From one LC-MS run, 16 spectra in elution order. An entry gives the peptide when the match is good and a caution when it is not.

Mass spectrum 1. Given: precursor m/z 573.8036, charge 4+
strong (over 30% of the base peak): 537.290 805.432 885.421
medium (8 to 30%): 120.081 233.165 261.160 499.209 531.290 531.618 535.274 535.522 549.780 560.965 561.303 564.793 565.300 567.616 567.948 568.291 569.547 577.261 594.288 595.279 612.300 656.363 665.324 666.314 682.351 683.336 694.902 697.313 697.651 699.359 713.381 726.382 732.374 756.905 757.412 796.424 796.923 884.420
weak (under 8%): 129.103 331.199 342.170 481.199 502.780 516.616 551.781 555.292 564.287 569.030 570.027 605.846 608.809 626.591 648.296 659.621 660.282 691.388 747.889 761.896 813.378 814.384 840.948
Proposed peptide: NGPETLAPSNTEEVNITIHKK
ID confidence: highly likely
Other possibilities: none in contention
Peak labels: 129.103 y1-H2O | 481.199 b5-H2O | 499.209 b5 | 537.290 y14^3 | 560.965 y15^3 | 561.303 y15^3 iso1 | 569.547 prec-NH3^4 | 594.288 b6-H2O | 595.279 b6-NH3 | 605.846 y10^2 | 612.300 b6 | 656.363 y11^2 | 665.324 b7-H2O | 666.314 b7-NH3 | 683.336 b7 | 713.381 y12^2 | 756.905 y13^2 | 757.412 y13^2 iso1 | 796.424 y14-H2O^2 | 796.923 y14-NH3^2 | 805.432 y14^2 | 840.948 y15^2

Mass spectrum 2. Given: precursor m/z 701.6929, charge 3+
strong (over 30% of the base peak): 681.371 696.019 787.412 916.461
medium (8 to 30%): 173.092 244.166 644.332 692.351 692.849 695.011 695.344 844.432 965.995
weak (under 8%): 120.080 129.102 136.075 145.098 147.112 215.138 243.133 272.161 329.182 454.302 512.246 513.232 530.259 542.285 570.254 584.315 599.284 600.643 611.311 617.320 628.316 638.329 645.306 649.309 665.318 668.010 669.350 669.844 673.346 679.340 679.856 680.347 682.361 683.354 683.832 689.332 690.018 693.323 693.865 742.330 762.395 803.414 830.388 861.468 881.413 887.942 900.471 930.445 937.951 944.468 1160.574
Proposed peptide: TAVGSNPDPPHFPRLGSEPK
ID confidence: highly likely
Other possibilities: none in contention
Peak labels: 120.080 imm(F) | 129.102 y1-H2O | 145.098 a2 | 147.112 y1 | 173.092 b2 | 244.166 y2 | 272.161 b3 | 329.182 b4 | 512.246 b6-H2O | 513.232 b6-NH3 | 530.259 b6 | 584.315 y10^2 | 611.311 y17^3 | 644.332 y18^3 | 668.010 y19^3 | 681.371 y12^2 | 696.019 prec-NH3^3 | 742.330 b8 | 787.412 y14^2 | 844.432 y15^2 | 887.942 y16^2 | 916.461 y17^2 | 965.995 y18^2

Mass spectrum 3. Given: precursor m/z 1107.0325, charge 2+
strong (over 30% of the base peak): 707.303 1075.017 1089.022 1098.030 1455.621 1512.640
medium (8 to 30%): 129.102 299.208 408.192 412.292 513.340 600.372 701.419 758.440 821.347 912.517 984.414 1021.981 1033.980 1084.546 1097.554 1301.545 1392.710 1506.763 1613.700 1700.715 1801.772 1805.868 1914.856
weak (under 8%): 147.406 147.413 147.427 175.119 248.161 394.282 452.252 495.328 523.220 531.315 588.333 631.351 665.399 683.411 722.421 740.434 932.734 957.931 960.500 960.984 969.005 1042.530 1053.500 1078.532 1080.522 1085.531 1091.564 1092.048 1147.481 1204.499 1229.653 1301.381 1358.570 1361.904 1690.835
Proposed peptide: GLKLTSTGPGPGYYNPSDC[Carbamidomethyl]TK
ID confidence: almost certain
Other possibilities: none in contention
Peak labels: 129.102 y1-H2O | 248.161 y2 | 299.208 b3 | 394.282 b4-H2O | 408.192 y3 | 412.292 b4 | 495.328 b5-H2O | 513.340 b5 | 523.220 y4 | 600.372 b6 | 683.411 b7-H2O | 701.419 b7 | 707.303 y6 | 740.434 b8-H2O | 758.440 b8 | 821.347 y7 | 912.517 b10 | 957.931 y18^2 | 984.414 y8 | 1021.981 y19^2 | 1033.980 b20^2 | 1078.532 y20^2 | 1098.030 prec-H2O^2 | 1147.481 y9 | 1204.499 y10 | 1229.653 b13 | 1301.545 y11 | 1358.570 y12 | 1392.710 b14 | 1455.621 y13 | 1506.763 b15 | 1512.640 y14 | 1613.700 y15 | 1690.835 b17 | 1700.715 y16 | 1801.772 y17 | 1805.868 b18 | 1914.856 y18

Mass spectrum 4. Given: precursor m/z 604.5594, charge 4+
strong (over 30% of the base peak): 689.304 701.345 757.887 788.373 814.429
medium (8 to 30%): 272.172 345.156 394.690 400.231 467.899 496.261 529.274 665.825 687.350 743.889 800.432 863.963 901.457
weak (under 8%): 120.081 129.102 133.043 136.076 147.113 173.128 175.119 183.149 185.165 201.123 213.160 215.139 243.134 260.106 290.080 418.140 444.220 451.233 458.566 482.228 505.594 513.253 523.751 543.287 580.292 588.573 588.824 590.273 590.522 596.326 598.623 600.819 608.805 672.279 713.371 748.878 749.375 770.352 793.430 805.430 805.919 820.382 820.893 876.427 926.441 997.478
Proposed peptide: GEHRMGIQHLGNALLVC[Carbamidomethyl]EQPR
ID confidence: almost certain
Other possibilities: none in contention
Peak labels: 133.043 imm(C(cam)) | 175.119 y1 | 185.165 int(LV-CO) | 213.160 int(LV) | 260.106 int(VC[Carbamidomethyl]) | 272.172 y2 | 290.080 int(C[Carbamidomethyl]E) | 345.156 y5^2 | 394.690 y6^2 | 400.231 y3 | 418.140 int(C[Carbamidomethyl]EQ) | 444.220 b12^3 | 451.233 y7^2 | 467.899 b13^3 | 482.228 int(HRMG) | 505.594 b14^3 | 523.751 b9^2 | 529.274 y4 | 543.287 y9^2 | 580.292 b10^2 | 608.805 b11^2 | 665.825 b12^2 | 672.279 y5-NH3 | 689.304 y5 | 701.345 b13^2 | 748.878 b14-H2O^2 | 749.375 b14-NH3^2 | 757.887 b14^2 | 788.373 y6 | 805.430 b15-H2O^2 | 805.919 b15-NH3^2 | 814.429 b15^2 | 863.963 b16^2 | 901.457 y7

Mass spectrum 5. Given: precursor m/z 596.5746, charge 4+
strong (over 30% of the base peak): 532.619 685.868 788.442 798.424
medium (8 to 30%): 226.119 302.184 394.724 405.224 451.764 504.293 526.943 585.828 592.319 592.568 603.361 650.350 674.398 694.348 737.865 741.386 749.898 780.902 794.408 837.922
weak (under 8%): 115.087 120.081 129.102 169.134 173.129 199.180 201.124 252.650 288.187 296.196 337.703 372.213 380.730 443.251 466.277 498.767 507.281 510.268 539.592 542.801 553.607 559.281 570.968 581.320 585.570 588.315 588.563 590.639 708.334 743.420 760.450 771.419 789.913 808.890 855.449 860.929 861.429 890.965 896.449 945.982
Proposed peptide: PVAHVVANPQAEGQLQWLNRR
ID confidence: highly likely
Other possibilities: none in contention
Peak labels: 169.134 a2 | 226.119 int(PQ) | 252.650 b5^2 | 302.184 b6^2 | 337.703 b7^2 | 394.724 b8^2 | 405.224 b4 | 443.251 b9^2 | 498.767 b10-NH3^2 | 504.293 b5 | 507.281 b10^2 | 532.619 y13^3 | 542.801 b11^2 | 585.828 y9^2 | 592.319 prec-NH3^4 | 592.568 prec-NH3^4 iso1 | 603.361 b6 | 650.350 y10^2 | 674.398 b7 | 685.868 y11^2 | 741.386 y12-NH3^2 | 749.898 y12^2 | 760.450 a8 | 771.419 b8-NH3 | 788.442 b8 | 789.913 y13-NH3^2 | 798.424 y13^2 | 855.449 y14^2 | 890.965 y15^2

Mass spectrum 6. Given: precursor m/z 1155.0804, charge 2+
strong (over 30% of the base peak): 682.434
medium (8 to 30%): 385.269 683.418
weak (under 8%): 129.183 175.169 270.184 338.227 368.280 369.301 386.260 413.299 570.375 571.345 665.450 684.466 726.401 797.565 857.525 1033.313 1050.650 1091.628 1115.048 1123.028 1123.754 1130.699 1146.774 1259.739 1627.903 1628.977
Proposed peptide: SLSVWQRSGEEGPVDPAEPIR
ID confidence: about even
Other possibilities: none in contention
Peak labels: none made

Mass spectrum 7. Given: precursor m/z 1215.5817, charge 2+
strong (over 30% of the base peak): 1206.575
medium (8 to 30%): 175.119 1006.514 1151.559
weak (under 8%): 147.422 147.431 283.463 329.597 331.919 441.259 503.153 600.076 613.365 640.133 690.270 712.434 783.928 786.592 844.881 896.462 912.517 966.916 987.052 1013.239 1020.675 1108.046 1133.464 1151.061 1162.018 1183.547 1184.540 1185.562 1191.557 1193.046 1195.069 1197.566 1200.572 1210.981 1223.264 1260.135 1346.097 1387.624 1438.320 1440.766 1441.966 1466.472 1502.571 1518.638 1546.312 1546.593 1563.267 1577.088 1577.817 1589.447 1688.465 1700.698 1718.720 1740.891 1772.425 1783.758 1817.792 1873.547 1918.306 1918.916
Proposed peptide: ESSDRDYHSALQEAEVPIIDR
ID confidence: highly likely
Other possibilities: none in contention
Peak labels: 175.119 y1 | 613.365 y5 | 690.270 b6 | 712.434 y6 | 912.517 y8 | 1006.514 y17^2 | 1151.061 y20^2 | 1151.559 y20^2 iso1 | 1206.575 prec-H2O^2 | 1440.766 y13 | 1518.638 b13 | 1577.817 y14 | 1700.698 b15-H2O | 1718.720 b15 | 1740.891 y15 | 1817.792 b16

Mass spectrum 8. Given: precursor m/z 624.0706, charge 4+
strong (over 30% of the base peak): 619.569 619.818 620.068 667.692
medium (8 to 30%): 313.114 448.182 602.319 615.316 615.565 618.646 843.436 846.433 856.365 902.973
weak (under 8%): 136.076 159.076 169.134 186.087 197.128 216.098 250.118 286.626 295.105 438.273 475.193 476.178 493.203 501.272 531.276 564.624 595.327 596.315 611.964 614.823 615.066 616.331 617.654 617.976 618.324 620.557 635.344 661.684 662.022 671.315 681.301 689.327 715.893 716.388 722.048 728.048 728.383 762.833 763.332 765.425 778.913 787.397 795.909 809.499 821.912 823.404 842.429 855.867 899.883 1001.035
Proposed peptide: QSNYPVLTC[Carbamidomethyl]SIHTNIGLYEKR
ID confidence: almost certain
Other possibilities: none in contention
Peak labels: 136.076 imm(Y) | 169.134 int(PV-CO) | 197.128 int(PV) | 216.098 b2 | 313.114 b3-NH3 | 475.193 b4-H2O | 476.178 b4-NH3 | 493.203 b4 | 564.624 y14^3 | 595.327 y4 | 602.319 y15^3 | 619.569 prec-H2O^4 | 619.818 prec-NH3^4 | 620.068 prec-NH3^4 iso1 | 635.344 y16^3 | 667.692 y17^3 | 671.315 b6-H2O | 689.327 b6 | 715.893 y12^2 | 722.048 y18^3 | 765.425 y6 | 787.397 y13-NH3^2 | 795.909 y13^2 | 846.433 y14^2 | 902.973 y15^2 | 1001.035 y17^2

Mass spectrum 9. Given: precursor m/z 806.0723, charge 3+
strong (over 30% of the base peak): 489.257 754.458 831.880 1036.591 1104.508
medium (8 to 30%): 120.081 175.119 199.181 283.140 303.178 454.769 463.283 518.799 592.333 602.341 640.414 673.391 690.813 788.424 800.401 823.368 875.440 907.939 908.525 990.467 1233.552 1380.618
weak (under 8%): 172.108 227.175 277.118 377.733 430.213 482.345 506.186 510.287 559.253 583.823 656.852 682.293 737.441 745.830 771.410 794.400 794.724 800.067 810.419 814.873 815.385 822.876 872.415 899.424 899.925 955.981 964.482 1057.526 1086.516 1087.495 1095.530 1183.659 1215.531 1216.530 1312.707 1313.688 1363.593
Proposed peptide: IIVRASNPGQFENDSDALWQR
ID confidence: almost certain
Other possibilities: none in contention
Peak labels: 120.081 imm(F) | 175.119 y1 | 199.181 a2 | 227.175 b2 | 277.118 int(FE) | 283.140 int(PGQ) | 303.178 y2 | 377.733 b7^2 | 454.769 b9^2 | 482.345 b4 | 489.257 y3 | 506.186 int(FEND) | 510.287 b10-NH3^2 | 518.799 b10^2 | 559.253 int(PGQFE) | 583.823 b11-NH3^2 | 592.333 b11^2 | 602.341 y4 | 640.414 b6 | 656.852 b12^2 | 682.293 y11-NH3^2 | 690.813 y11^2 | 745.830 y12-H2O^2 | 754.458 b7 | 800.067 prec-H2O^3 | 800.401 prec-NH3^3 | 822.876 y14-H2O^2 | 823.368 y14-NH3^2 | 831.880 y14^2 | 872.415 b16^2 | 875.440 y7 | 899.424 b17-NH3^2 | 899.925 b17-NH3^2 iso1 | 907.939 b17^2 | 908.525 b9 | 964.482 b18^2 | 990.467 y8 | 1036.591 b10 | 1057.526 b19^2 | 1095.530 y19^2 | 1104.508 y9 | 1183.659 b11 | 1215.531 y10-H2O | 1216.530 y10-NH3 | 1233.552 y10 | 1312.707 b12 | 1363.593 y11-NH3 | 1380.618 y11

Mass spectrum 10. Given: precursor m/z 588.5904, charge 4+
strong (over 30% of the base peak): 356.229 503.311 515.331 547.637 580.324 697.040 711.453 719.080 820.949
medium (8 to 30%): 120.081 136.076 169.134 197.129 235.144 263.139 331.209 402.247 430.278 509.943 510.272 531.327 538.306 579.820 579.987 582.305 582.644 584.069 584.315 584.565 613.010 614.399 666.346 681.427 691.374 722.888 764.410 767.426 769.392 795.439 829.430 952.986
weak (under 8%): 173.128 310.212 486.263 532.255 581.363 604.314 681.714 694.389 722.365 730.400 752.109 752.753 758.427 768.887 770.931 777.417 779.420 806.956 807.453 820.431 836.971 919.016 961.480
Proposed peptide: PVITVAVMNKHHEAIPVLVQR
ID confidence: almost certain
Other possibilities: none in contention
Peak labels: 169.134 a2 | 197.129 b2 | 310.212 b3 | 356.229 y6^2 | 402.247 y3 | 486.263 b13^3 | 509.943 b14^3 | 515.331 y4 | 547.637 b15^3 | 579.987 b16^3 | 580.324 b16^3 iso1 | 581.363 b6 | 613.010 b17^3 | 614.399 y5 | 711.453 y6 | 719.080 y19^3 | 764.410 b14^2 | 820.949 b15^2 | 919.016 b17^2

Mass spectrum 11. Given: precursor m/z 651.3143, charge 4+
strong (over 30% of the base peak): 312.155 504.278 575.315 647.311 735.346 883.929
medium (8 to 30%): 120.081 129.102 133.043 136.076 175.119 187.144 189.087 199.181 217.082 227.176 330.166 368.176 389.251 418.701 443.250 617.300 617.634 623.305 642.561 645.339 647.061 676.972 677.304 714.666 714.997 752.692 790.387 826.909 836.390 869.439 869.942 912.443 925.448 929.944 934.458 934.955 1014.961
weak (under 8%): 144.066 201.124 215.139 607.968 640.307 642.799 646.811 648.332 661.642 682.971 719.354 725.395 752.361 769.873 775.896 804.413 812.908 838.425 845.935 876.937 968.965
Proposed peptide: DTLILPC[Carbamidomethyl]RHLC[Carbamidomethyl]LC[Carbamidomethyl]NTC[Carbamidomethyl]ADTLR
ID confidence: almost certain
Other possibilities: none in contention
Peak labels: 133.043 imm(C(cam)) | 175.119 y1 | 187.144 int(TL-CO) | 189.087 a2 | 199.181 int(LI-CO) | 215.139 int(TL) | 217.082 b2 | 227.176 int(LI) | 312.155 b3-H2O | 330.166 b3 | 368.176 y6^2 | 389.251 y3 | 418.701 y7^2 | 443.250 b4 | 504.278 y4 | 575.315 y5 | 623.305 b15^3 | 646.811 prec-H2O^4 | 647.061 prec-NH3^4 | 647.311 prec-NH3^4 iso1 | 682.971 y16^3 | 735.346 y6 | 826.909 b13^2 | 836.390 y7 | 883.929 b14^2 | 925.448 b15-H2O^2 | 934.458 b15^2 | 934.955 b15^2 iso1 | 1014.961 y16-H2O^2

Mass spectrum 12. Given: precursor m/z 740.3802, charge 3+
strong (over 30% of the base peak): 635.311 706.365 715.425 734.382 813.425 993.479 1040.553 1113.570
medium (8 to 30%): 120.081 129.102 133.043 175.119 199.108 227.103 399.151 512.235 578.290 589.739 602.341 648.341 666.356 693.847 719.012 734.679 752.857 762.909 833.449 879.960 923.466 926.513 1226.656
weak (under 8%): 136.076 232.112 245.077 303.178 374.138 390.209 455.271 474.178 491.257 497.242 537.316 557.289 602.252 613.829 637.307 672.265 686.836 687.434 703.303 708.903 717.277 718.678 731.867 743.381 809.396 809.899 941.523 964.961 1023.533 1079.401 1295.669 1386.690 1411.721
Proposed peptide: RNALFLPEGDIC[Carbamidomethyl]VVGSTSGAR
ID confidence: almost certain
Other possibilities: none in contention
Peak labels: 120.081 imm(F) | 133.043 imm(C(cam)) | 175.119 y1 | 199.108 int(PE-CO) | 227.103 int(PE) | 303.178 y3 | 390.209 y4 | 399.151 int(PEGD) | 455.271 b4 | 491.257 y5 | 497.242 y10^2 | 512.235 int(PEGDI) | 557.289 b10^2 | 578.290 y6 | 602.341 b5 | 613.829 b11^2 | 635.311 y7 | 672.265 int(PEGDIC[Carbamidomethyl]) | 687.434 a6 | 693.847 b12^2 | 715.425 b6 | 734.382 y8 | 743.381 b13^2 | 752.857 y15^2 | 809.396 y16^2 | 809.899 y16^2 iso1 | 833.449 y9 | 941.523 b8 | 993.479 y10 | 1113.570 b10 | 1226.656 b11 | 1386.690 b12

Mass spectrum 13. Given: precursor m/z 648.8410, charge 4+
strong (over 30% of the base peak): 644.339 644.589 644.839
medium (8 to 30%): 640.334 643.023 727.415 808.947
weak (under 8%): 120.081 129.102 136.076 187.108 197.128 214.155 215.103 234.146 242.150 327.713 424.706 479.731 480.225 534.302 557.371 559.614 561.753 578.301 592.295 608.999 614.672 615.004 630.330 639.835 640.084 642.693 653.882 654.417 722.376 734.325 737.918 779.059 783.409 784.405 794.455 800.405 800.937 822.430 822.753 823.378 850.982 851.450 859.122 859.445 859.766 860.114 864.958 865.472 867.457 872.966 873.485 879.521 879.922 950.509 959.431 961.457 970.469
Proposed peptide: QLWHEGPQYFYRGIYPPLLSK
ID confidence: almost certain
Other possibilities: none in contention
Peak labels: 120.081 imm(F) | 129.102 y1-H2O | 136.076 imm(Y) | 214.155 a2 | 234.146 y2 | 242.150 b2 | 327.713 y6^2 | 424.706 b7^2 | 479.731 b8-H2O^2 | 480.225 b8-NH3^2 | 557.371 y5 | 561.753 b9-NH3^2 | 614.672 y15^3 | 615.004 y15^3 iso1 | 644.339 prec-H2O^4 | 644.589 prec-NH3^4 | 644.839 prec-NH3^4 iso1 | 653.882 y11^2 | 654.417 y6 | 722.376 y18^3 | 727.415 y12^2 | 734.325 b6-NH3 | 784.405 y19^3 | 808.947 y13^2 | 823.378 b13-NH3^2 | 872.966 y14^2 | 879.922 b14-NH3^2 | 959.431 b8-NH3 | 961.457 b15-NH3^2

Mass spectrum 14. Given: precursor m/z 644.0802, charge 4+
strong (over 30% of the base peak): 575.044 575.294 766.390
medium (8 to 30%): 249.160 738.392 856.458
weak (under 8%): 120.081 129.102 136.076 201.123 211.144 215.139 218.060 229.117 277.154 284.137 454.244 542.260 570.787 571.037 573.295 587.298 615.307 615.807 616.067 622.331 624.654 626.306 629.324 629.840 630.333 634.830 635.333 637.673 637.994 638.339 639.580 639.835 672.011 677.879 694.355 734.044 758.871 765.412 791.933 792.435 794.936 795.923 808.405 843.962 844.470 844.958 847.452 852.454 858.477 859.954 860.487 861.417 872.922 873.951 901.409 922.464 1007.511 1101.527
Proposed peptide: LYPWGIVEVENQAHC[Carbamidomethyl]DFVKLR
ID confidence: highly likely
Other possibilities: none in contention
Peak labels: 120.081 imm(F) | 136.076 imm(Y) | 249.160 a2 | 277.154 b2 | 454.244 int(PWGI) | 573.295 y9^2 | 575.044 y19^4 | 575.294 y19^4 iso1 | 615.307 y15^3 | 615.807 y20^4 | 639.580 prec-H2O^4 | 639.835 prec-NH3^4 | 672.011 y17^3 | 694.355 y11^2 | 734.044 y18^3 | 758.871 y12^2 | 766.390 y19^3 | 808.405 y13^2 | 872.922 y14^2 | 922.464 y15^2 | 1007.511 y17^2

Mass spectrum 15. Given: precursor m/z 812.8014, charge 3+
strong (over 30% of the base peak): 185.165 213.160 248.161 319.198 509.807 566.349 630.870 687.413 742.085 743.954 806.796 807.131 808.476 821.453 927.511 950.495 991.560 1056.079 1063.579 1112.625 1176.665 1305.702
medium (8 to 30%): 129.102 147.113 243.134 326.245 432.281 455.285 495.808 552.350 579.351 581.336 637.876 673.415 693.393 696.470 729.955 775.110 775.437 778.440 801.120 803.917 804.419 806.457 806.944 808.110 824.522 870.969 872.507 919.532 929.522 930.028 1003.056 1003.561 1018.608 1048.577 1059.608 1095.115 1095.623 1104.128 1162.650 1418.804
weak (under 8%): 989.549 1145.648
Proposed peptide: LVLEKLQGHLELLEQNFLATK
ID confidence: almost certain
Other possibilities: none in contention
Peak labels: 129.102 y1-H2O | 147.113 y1 | 185.165 a2 | 213.160 b2 | 243.134 int(LE) | 248.161 y2 | 319.198 y3 | 326.245 b3 | 432.281 y4 | 455.285 b4 | 509.807 b9^2 | 566.349 b10^2 | 579.351 y5 | 630.870 b11^2 | 687.413 b12^2 | 693.393 y6 | 696.470 b6 | 742.085 y19^3 | 743.954 b13^2 | 775.110 y20^3 | 804.419 y7-NH3 | 806.796 prec-H2O^3 | 806.944 y14^2 | 807.131 prec-NH3^3 | 808.476 b14^2 | 821.453 y7 | 824.522 b7 | 870.969 y15^2 | 872.507 b15^2 | 927.511 y16^2 | 929.522 b16^2 | 930.028 b16^2 iso1 | 950.495 y8 | 991.560 y17^2 | 1003.056 b17^2 | 1003.561 b17^2 iso1 | 1018.608 b9 | 1056.079 y18^2 | 1059.608 b18^2 | 1063.579 y9 | 1095.115 b19^2 | 1095.623 b19^2 iso1 | 1112.625 y19^2 | 1145.648 b20^2 | 1176.665 y10 | 1305.702 y11 | 1418.804 y12

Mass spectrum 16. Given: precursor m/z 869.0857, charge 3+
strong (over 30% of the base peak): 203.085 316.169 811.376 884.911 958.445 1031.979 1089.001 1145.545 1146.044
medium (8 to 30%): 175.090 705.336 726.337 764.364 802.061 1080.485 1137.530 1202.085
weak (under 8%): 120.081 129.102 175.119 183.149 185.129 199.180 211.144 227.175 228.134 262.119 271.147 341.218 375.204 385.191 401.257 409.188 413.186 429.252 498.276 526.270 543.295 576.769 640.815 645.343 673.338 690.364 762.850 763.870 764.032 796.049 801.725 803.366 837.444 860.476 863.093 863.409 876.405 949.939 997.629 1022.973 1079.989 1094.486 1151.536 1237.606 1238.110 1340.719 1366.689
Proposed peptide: MALLNFFFPDEKPYSEEESRR
ID confidence: almost certain
Other possibilities: none in contention
Peak labels: 120.081 imm(F) | 175.090 a2 | 175.119 y1 | 185.129 int(AL) | 199.180 int(LL-CO) | 203.085 b2 | 227.175 int(LL) | 228.134 int(LN) | 262.119 int(NF) | 316.169 b3 | 341.218 int(LLN) | 375.204 int(LNF) | 401.257 a4 | 409.188 int(NFF) | 429.252 b4 | 526.270 b5-NH3 | 543.295 b5 | 576.769 y9^2 | 640.815 y10^2 | 673.338 b6-NH3 | 690.364 b6 | 705.336 y11^2 | 762.850 y12^2 | 764.032 y18^3 | 801.725 y19^3 | 802.061 y19^3 iso1 | 811.376 y13^2 | 863.409 prec-NH3^3 | 876.405 y14-NH3^2 | 884.911 y14^2 | 949.939 y15-NH3^2 | 958.445 y15^2 | 1022.973 y16-H2O^2 | 1031.979 y16^2 | 1079.989 y17-H2O^2 | 1080.485 y17-NH3^2 | 1089.001 y17^2 | 1145.545 y18^2 | 1146.044 y18^2 iso1 | 1202.085 y19^2 | 1237.606 y20^2 | 1238.110 y20^2 iso1

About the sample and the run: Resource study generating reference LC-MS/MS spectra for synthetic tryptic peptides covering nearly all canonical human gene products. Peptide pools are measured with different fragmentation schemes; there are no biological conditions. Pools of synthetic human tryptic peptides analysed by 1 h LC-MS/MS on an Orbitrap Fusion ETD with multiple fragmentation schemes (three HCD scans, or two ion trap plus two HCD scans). Experimental condition: run type: standard. Fragmentation was done with HCD. Origin: chemical peptide synthesis.